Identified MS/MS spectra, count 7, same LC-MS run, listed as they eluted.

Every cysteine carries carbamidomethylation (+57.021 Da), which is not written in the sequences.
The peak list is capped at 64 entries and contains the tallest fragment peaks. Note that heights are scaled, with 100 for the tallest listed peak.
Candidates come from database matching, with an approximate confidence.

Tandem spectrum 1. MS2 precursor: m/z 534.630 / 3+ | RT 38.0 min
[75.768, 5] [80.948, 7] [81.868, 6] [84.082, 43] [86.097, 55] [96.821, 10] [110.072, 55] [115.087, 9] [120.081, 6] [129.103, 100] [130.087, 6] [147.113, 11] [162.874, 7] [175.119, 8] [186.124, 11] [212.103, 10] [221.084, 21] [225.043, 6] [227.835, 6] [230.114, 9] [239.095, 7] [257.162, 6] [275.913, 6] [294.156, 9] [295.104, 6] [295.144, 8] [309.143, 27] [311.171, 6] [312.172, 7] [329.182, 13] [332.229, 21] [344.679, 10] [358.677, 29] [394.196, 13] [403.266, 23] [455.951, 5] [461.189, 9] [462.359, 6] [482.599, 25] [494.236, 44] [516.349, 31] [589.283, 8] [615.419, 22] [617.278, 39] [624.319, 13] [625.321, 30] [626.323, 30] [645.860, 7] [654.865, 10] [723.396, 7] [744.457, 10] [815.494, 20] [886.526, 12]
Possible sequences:
  GVHEGHVAAEVIAGKK - 99%
Labelled peaks:
[75.768, 5][?] [80.948, 7][?] [81.868, 6][?] [84.082, 43][immonium K-NH3] [86.097, 55][immonium L/I] [96.821, 10][?] [110.072, 55][immonium H] [115.087, 9][?] [120.081, 6][?] [129.103, 100][a2] [130.087, 6][y1-NH3] [147.113, 11][y1] [162.874, 7][?] [175.119, 8][?] [186.124, 11][GK internal] [212.103, 10][b4++] [221.084, 21][?] [225.043, 6][?] [227.835, 6][?] [230.114, 9][?] [239.095, 7][?] [257.162, 6][AGK internal] [275.913, 6][?] [294.156, 9][b3] [295.104, 6][?] [295.144, 8][?] [309.143, 27][b6++] [311.171, 6][?] [312.172, 7][?] [329.182, 13][?] [332.229, 21][y3] [344.679, 10][?] [358.677, 29][b7++] [394.196, 13][b8++] [403.266, 23][y4] [455.951, 5][?] [461.189, 9][HEGH internal] [462.359, 6][?] [482.599, 25][y14+++] [494.236, 44][b10++] [516.349, 31][y5] [589.283, 8][a6] [615.419, 22][y6] [617.278, 39][b6] [624.319, 13][?] [625.321, 30][?] [626.323, 30][?] [645.860, 7][y13-H2O++] [654.865, 10][y13++] [723.396, 7][y14++] [744.457, 10][y7] [815.494, 20][y8] [886.526, 12][y9]

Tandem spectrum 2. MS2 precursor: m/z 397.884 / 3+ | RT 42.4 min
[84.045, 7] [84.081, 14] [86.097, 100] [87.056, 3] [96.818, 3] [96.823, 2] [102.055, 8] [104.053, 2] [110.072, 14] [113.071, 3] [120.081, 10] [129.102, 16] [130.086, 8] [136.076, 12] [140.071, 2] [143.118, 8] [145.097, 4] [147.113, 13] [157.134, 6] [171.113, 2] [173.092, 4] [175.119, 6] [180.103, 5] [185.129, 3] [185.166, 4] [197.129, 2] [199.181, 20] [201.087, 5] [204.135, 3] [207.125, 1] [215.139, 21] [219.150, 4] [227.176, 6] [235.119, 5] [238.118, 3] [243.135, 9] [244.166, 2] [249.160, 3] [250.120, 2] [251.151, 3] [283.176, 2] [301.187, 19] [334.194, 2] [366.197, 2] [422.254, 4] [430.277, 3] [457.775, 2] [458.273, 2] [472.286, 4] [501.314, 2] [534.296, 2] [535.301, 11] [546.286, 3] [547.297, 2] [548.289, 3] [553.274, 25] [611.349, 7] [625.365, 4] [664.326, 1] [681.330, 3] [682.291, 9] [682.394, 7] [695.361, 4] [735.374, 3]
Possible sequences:
  LLETAEPHPGK - 99%
Labelled peaks:
[84.045, 7][immonium E-H2O] [84.081, 14][immonium K-NH3] [86.097, 100][immonium L/I] [87.056, 3][?] [96.818, 3][?] [96.823, 2][?] [102.055, 8][immonium E] [104.053, 2][?] [110.072, 14][immonium H] [113.071, 3][?] [120.081, 10][?] [129.102, 16][y1-H2O] [130.086, 8][y1-NH3] [136.076, 12][?] [140.071, 2][?] [143.118, 8][?] [145.097, 4][TA-CO internal] [147.113, 13][y1] [157.134, 6][?] [171.113, 2][?] [173.092, 4][TA internal] [175.119, 6][?] [180.103, 5][?] [185.129, 3][?] [185.166, 4][?] [197.129, 2][?] [199.181, 20][a2] [201.087, 5][AE internal] [204.135, 3][y2] [207.125, 1][PH-CO internal] [215.139, 21][LE-CO internal] [219.150, 4][?] [227.176, 6][b2] [235.119, 5][PH internal] [238.118, 3][?] [243.135, 9][LE internal] [244.166, 2][?] [249.160, 3][?] [250.120, 2][?] [251.151, 3][?] [283.176, 2][y3-H2O] [301.187, 19][y3] [334.194, 2][?] [366.197, 2][?] [422.254, 4][?] [430.277, 3][?] [457.775, 2][?] [458.273, 2][?] [472.286, 4][?] [501.314, 2][?] [534.296, 2][?] [535.301, 11][y5] [546.286, 3][?] [547.297, 2][?] [548.289, 3][?] [553.274, 25][?] [611.349, 7][?] [625.365, 4][?] [664.326, 1][?] [681.330, 3][?] [682.291, 9][?] [682.394, 7][?] [695.361, 4][?] [735.374, 3][y7]

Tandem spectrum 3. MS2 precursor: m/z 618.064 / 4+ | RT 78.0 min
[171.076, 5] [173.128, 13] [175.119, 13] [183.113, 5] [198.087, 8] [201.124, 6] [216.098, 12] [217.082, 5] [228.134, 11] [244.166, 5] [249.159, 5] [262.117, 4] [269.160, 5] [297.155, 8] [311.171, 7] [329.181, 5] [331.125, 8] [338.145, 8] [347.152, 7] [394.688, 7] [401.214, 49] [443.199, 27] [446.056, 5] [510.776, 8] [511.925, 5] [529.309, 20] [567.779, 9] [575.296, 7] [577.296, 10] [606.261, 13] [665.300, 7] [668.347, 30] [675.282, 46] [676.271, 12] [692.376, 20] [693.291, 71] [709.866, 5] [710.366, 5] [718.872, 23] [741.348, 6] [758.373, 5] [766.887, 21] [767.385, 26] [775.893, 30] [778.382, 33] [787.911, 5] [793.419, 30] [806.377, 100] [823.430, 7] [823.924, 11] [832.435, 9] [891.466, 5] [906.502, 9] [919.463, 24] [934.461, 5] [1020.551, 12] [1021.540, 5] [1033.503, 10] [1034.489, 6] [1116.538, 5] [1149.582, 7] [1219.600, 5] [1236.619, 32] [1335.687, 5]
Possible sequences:
  RGNDYSILNTVSENLTYKPER - 99%
Labelled peaks:
[171.076, 5][?] [173.128, 13][SI-CO internal] [175.119, 13][y1] [183.113, 5][SI-H2O internal] [198.087, 8][NT-H2O internal] [201.124, 6][SI internal] [216.098, 12][NT internal] [217.082, 5][SE internal] [228.134, 11][LN internal] [244.166, 5][?] [249.159, 5][?] [262.117, 4][?] [269.160, 5][?] [297.155, 8][?] [311.171, 7][LNT-H2O internal] [329.181, 5][LNT internal] [331.125, 8][SEN internal] [338.145, 8][b6-H2O++] [347.152, 7][b6++] [394.688, 7][b7-H2O++] [401.214, 49][y3] [443.199, 27][b4] [446.056, 5][?] [510.776, 8][y8++] [511.925, 5][?] [529.309, 20][y4] [567.779, 9][b10++] [575.296, 7][y9++] [577.296, 10][?] [606.261, 13][b5] [665.300, 7][a6] [668.347, 30][y11++] [675.282, 46][b6-H2O] [676.271, 12][b6-NH3] [692.376, 20][y5] [693.291, 71][b6] [709.866, 5][y12-H2O++] [710.366, 5][y12-H2O++ M+1] [718.872, 23][y12++] [741.348, 6][?] [758.373, 5][?] [766.887, 21][y13-H2O++] [767.385, 26][y13-NH3++] [775.893, 30][y13++] [778.382, 33][a7] [787.911, 5][?] [793.419, 30][y6] [806.377, 100][b7] [823.430, 7][y14-H2O++] [823.924, 11][y14-NH3++] [832.435, 9][y14++] [891.466, 5][a8] [906.502, 9][y7] [919.463, 24][b8] [934.461, 5][?] [1020.551, 12][y8] [1021.540, 5][?] [1033.503, 10][b9] [1034.489, 6][?] [1116.538, 5][b10-H2O] [1149.582, 7][y9] [1219.600, 5][y10-NH3] [1236.619, 32][y10] [1335.687, 5][y11]

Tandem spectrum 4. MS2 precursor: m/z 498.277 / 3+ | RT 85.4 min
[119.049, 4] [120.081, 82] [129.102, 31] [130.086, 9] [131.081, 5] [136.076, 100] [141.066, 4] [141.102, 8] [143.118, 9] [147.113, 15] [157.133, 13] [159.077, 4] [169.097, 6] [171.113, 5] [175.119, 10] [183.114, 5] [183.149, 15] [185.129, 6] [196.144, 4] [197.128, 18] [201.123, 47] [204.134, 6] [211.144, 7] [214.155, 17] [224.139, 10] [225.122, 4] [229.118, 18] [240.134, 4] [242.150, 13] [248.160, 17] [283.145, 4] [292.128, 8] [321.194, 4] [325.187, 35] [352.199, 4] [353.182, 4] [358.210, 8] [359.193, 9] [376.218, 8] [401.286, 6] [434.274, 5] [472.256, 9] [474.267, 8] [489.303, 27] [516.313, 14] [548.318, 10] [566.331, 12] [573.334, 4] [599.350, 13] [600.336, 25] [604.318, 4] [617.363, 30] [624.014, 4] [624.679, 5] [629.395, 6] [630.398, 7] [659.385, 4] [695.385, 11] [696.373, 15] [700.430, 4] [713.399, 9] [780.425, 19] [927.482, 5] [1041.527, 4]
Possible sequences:
  QLPLNFYQIQTK - 99%
Labelled peaks:
[119.049, 4][?] [120.081, 82][immonium F] [129.102, 31][y1-H2O] [130.086, 9][y1-NH3] [131.081, 5][?] [136.076, 100][immonium Y] [141.066, 4][?] [141.102, 8][?] [143.118, 9][?] [147.113, 15][y1] [157.133, 13][?] [159.077, 4][?] [169.097, 6][?] [171.113, 5][?] [175.119, 10][?] [183.114, 5][?] [183.149, 15][LP-CO internal] [185.129, 6][?] [196.144, 4][?] [197.128, 18][?] [201.123, 47][?] [204.134, 6][?] [211.144, 7][LP internal] [214.155, 17][a2] [224.139, 10][b2-H2O] [225.122, 4][b2-NH3] [229.118, 18][?] [240.134, 4][?] [242.150, 13][b2] [248.160, 17][y2] [283.145, 4][?] [292.128, 8][YQ internal] [321.194, 4][b3-H2O] [325.187, 35][PLN internal] [352.199, 4][?] [353.182, 4][?] [358.210, 8][y3-H2O] [359.193, 9][y3-NH3] [376.218, 8][y3] [401.286, 6][?] [434.274, 5][b4-H2O] [472.256, 9][PLNF internal] [474.267, 8][?] [489.303, 27][y4] [516.313, 14][?] [548.318, 10][b5-H2O] [566.331, 12][b5] [573.334, 4][?] [599.350, 13][y5-H2O] [600.336, 25][y5-NH3] [604.318, 4][?] [617.363, 30][y5] [624.014, 4][?] [624.679, 5][?] [629.395, 6][?] [630.398, 7][?] [659.385, 4][?] [695.385, 11][b6-H2O] [696.373, 15][b6-NH3] [700.430, 4][?] [713.399, 9][b6] [780.425, 19][y6] [927.482, 5][y7] [1041.527, 4][y8]
Apparently also in the isolation window: NKLFGVTTLDIIR (3+, m/z 497.30): y1 175.12, y3 401.29, y4 516.31, y5 629.40, b6 659.39

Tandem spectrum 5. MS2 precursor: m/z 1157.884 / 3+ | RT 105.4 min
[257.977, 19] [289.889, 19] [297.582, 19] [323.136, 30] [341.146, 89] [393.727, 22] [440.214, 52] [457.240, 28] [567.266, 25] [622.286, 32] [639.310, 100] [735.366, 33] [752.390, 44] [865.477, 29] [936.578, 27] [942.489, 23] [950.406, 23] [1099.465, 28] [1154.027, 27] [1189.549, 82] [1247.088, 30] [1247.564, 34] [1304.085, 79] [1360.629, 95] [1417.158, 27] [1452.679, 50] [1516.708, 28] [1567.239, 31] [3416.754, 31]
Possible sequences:
  NPEVQALLNDAPALGDYLDEESREHFAGLCK - 90%
Labelled peaks:
[257.977, 19][?] [289.889, 19][?] [297.582, 19][?] [323.136, 30][b3-H2O] [341.146, 89][b3] [393.727, 22][?] [440.214, 52][b4] [457.240, 28][?] [567.266, 25][?] [622.286, 32][b6-NH3] [639.310, 100][b6] [735.366, 33][b7-NH3] [752.390, 44][b7] [865.477, 29][b8] [936.578, 27][?] [942.489, 23][?] [950.406, 23][?] [1099.465, 28][?] [1154.027, 27][y20++] [1189.549, 82][y21++] [1247.088, 30][y22++] [1247.564, 34][?] [1304.085, 79][y23++] [1360.629, 95][y24++] [1417.158, 27][y25++] [1452.679, 50][y26++] [1516.708, 28][y27++] [1567.239, 31][?] [3416.754, 31][?]

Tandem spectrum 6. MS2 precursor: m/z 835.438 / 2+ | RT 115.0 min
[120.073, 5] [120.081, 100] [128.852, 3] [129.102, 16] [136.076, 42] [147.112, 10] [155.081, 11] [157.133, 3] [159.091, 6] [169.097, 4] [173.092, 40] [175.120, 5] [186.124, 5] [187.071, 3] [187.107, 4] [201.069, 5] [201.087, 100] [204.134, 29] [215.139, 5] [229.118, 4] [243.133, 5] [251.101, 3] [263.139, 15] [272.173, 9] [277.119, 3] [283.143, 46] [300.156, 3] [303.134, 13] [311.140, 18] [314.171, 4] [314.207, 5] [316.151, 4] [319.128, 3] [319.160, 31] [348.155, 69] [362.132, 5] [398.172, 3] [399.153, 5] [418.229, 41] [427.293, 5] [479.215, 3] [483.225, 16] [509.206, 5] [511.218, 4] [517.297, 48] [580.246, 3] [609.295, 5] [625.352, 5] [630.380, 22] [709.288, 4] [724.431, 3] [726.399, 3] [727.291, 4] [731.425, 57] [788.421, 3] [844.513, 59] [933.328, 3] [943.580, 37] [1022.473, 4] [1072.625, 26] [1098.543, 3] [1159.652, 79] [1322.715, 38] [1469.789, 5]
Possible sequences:
  AEFYSEVLTIVVDGK - 99%
Labelled peaks:
[120.073, 5][?] [120.081, 100][immonium F] [128.852, 3][?] [129.102, 16][y1-H2O] [136.076, 42][immonium Y] [147.112, 10][y1] [155.081, 11][?] [157.133, 3][?] [159.091, 6][?] [169.097, 4][?] [173.092, 40][a2] [175.120, 5][?] [186.124, 5][y2-H2O] [187.071, 3][?] [187.107, 4][y2-NH3] [201.069, 5][?] [201.087, 100][b2] [204.134, 29][y2] [215.139, 5][LT internal] [229.118, 4][EV internal] [243.133, 5][?] [251.101, 3][YS internal] [263.139, 15][?] [272.173, 9][?] [277.119, 3][EF internal] [283.143, 46][FY-CO internal] [300.156, 3][?] [303.134, 13][?] [311.140, 18][FY internal] [314.171, 4][VVD internal] [314.207, 5][VLT internal] [316.151, 4][SEV internal] [319.128, 3][?] [319.160, 31][y3] [348.155, 69][b3] [362.132, 5][?] [398.172, 3][FYS internal] [399.153, 5][?] [418.229, 41][y4] [427.293, 5][VLTI internal] [479.215, 3][YSEV internal] [483.225, 16][a4] [509.206, 5][?] [511.218, 4][b4] [517.297, 48][y5] [580.246, 3][?] [609.295, 5][?] [625.352, 5][?] [630.380, 22][y6] [709.288, 4][?] [724.431, 3][?] [726.399, 3][?] [727.291, 4][b6] [731.425, 57][y7] [788.421, 3][?] [844.513, 59][y8] [933.328, 3][?] [943.580, 37][y9] [1022.473, 4][b9-H2O] [1072.625, 26][y10] [1098.543, 3][?] [1159.652, 79][y11] [1322.715, 38][y12] [1469.789, 5][y13]

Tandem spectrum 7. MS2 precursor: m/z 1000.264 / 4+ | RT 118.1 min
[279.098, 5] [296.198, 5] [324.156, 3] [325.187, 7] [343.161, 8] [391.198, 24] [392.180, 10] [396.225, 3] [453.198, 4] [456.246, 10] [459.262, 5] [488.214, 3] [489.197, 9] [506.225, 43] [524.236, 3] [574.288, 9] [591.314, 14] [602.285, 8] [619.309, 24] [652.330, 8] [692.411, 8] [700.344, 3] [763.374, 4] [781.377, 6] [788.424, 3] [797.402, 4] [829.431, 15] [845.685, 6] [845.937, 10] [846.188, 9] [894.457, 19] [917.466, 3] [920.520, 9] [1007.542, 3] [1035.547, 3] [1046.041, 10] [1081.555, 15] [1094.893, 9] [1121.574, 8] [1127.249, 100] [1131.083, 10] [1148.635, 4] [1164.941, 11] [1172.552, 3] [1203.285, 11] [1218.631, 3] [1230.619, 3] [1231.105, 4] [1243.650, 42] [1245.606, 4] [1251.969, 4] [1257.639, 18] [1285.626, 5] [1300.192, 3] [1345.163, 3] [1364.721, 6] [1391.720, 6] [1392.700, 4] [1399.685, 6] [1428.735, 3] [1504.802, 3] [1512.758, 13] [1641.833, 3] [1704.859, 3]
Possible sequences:
  NLYDLPPEEAKEIPQVAGSLEEALNELDLDREFLK - 99%
Labelled peaks:
[279.098, 5][YD internal] [296.198, 5][?] [324.156, 3][PPE internal] [325.187, 7][PQV internal] [343.161, 8][?] [391.198, 24][b3] [392.180, 10][LYD internal] [396.225, 3][PQVA internal] [453.198, 4][PPEE internal] [456.246, 10][?] [459.262, 5][?] [488.214, 3][b4-H2O] [489.197, 9][b4-NH3] [506.225, 43][b4] [524.236, 3][PPEEA internal] [574.288, 9][?] [591.314, 14][a5] [602.285, 8][b5-NH3] [619.309, 24][b5] [652.330, 8][PPEEAK internal] [692.411, 8][y5] [700.344, 3][b12++] [763.374, 4][?] [781.377, 6][?] [788.424, 3][y13++] [797.402, 4][?] [829.431, 15][y22+++] [845.685, 6][?] [845.937, 10][?] [846.188, 9][?] [894.457, 19][?] [917.466, 3][y15++] [920.520, 9][y7] [1007.542, 3][?] [1035.547, 3][y8] [1046.041, 10][y18++] [1081.555, 15][y19++] [1094.893, 9][y29+++] [1121.574, 8][?] [1127.249, 100][y30+++] [1131.083, 10][y20++] [1148.635, 4][y9] [1164.941, 11][y31+++] [1172.552, 3][?] [1203.285, 11][y32+++] [1218.631, 3][?] [1230.619, 3][?] [1231.105, 4][?] [1243.650, 42][y22++] [1245.606, 4][?] [1251.969, 4][?] [1257.639, 18][y33+++] [1285.626, 5][?] [1300.192, 3][y23++] [1345.163, 3][?] [1364.721, 6][y24++] [1391.720, 6][y11] [1392.700, 4][?] [1399.685, 6][b12] [1428.735, 3][?] [1504.802, 3][y12] [1512.758, 13][b13] [1641.833, 3][y29++] [1704.859, 3][?]

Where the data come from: The sample comes from Escherichia coli. Benchmark for protein-based stable isotope probing (Protein-SIP) algorithms. Escherichia coli was grown to near-complete labeling on M9 glucose in which 1% or 10% of the glucose was single-carbon (13C2) or fully labeled (13C1-6) 13C glucose, in triplicate cultures. Labeled cells were then mixed with unlabeled cells at fixed ratios (50% to 99% unlabeled) to test quantification of partial labeling. SDT lysis at 95 °C, FASP tryptic digestion; 400 ng peptides on a C18 precolumn and 50 cm PepMap C18 EASY-Spray column, 140 min gradient, Q Exactive Plus, MS1 resolution 70,000. The sample: strain: K-12; material: cell pellet; medium: M9 minimal medium with glucose. The proteins underwent trypsin digestion. The spectra come from Q Exactive Plus, and fragmentation was by HCD.